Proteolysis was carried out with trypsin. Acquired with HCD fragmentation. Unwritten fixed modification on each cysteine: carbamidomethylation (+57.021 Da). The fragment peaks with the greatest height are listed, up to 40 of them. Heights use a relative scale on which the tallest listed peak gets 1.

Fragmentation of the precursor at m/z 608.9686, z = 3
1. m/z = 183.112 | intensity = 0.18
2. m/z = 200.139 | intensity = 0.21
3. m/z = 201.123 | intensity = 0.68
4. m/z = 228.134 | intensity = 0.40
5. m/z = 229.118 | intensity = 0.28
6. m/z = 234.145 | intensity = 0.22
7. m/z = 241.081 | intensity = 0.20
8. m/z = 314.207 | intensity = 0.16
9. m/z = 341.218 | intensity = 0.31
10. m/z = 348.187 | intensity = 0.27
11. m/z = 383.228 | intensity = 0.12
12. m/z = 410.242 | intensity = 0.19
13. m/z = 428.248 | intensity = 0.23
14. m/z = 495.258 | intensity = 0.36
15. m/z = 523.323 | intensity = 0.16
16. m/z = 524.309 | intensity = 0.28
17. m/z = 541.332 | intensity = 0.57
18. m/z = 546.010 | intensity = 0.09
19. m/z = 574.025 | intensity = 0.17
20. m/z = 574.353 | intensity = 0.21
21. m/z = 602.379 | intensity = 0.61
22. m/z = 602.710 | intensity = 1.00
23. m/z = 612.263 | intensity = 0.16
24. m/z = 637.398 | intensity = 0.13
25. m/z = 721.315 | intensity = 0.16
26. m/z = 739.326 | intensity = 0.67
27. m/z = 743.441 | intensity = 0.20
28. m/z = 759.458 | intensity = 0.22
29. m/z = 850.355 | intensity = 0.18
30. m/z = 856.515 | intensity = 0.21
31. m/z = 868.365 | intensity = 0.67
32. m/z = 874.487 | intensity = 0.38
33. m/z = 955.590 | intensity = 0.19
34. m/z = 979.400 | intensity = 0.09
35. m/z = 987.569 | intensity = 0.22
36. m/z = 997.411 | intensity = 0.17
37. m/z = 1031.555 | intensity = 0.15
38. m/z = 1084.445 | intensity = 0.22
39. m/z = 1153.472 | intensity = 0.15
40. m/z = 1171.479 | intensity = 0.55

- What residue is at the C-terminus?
  K (lysine).

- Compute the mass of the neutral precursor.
  Mass (neutral) 1823.884 Da, computed as (m/z − 1.00728) × 3.

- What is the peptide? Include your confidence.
  SLLNLLSSQ[Deamidated]EEDFNSK
Conf.: 0.99

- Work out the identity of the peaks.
  183.11 (b2-H2O); 200.14 (int. LN-CO); 201.12 (b2); 228.13 (int. LN); 234.15 (y2); 314.21 (b3); 341.22 (int. LLN); 348.19 (y3); 410.24 (b4-H2O); 428.25 (b4); 495.26 (y4); 523.32 (b5-H2O); 524.31 (b5-NH3); 541.33 (b5); 637.40 (b6-NH3); 721.32 (y6-H2O); 739.33 (y6); 850.36 (y7-H2O); 868.37 (y7); 979.40 (y8-H2O); 997.41 (y8); 1084.45 (y9); 1153.47 (y10-H2O); 1171.48 (y10)